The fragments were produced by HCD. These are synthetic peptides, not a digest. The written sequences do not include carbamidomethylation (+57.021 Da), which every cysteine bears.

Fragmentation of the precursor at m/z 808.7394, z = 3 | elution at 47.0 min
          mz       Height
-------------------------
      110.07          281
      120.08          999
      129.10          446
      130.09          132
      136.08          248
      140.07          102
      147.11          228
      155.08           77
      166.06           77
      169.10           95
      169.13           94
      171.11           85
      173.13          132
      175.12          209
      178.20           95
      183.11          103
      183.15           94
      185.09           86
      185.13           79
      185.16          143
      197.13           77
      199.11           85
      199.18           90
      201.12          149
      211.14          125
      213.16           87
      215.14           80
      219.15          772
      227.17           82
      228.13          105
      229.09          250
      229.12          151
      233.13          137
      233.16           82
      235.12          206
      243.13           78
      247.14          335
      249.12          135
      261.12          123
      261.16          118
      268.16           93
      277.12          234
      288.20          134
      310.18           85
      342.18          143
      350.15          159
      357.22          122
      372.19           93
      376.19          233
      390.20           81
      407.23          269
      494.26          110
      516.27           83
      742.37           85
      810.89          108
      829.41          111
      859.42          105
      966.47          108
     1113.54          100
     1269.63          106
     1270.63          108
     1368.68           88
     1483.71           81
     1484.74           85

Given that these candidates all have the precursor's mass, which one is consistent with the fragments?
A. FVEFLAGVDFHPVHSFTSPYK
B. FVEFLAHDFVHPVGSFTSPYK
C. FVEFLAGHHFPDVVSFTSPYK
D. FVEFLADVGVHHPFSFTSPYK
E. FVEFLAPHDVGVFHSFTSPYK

Answer: E

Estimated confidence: 0.99
Peak annotations:
* 110.07 = immonium H
* 120.08 = immonium F
* 129.10 = y1-H2O
* 130.09 = y1-NH3
* 136.08 = immonium Y
* 147.11 = y1
* 169.10 = AP internal
* 185.09 = SP internal
* 185.13 = LA internal
* 201.12 = VE-CO internal
* 219.15 = a2
* 229.12 = VE internal
* 233.13 = PY-CO internal
* 233.16 = FL-CO internal
* 235.12 = PH internal
* 247.14 = b2
* 249.12 = FT internal
* 261.12 = PY internal
* 261.16 = FL internal
* 277.12 = EF internal
* 310.18 = y2
* 350.15 = PHD internal
* 376.19 = b3
* 390.20 = y3-NH3
* 407.23 = y3
* 494.26 = y4
* 742.37 = y6
* 810.89 = y14++
* 829.41 = y7
* 859.42 = y15++
* 966.47 = y8
* 1113.54 = y9
* 1269.63 = y11
* 1270.63 = y11 13C
* 1368.68 = y12
* 1483.71 = y13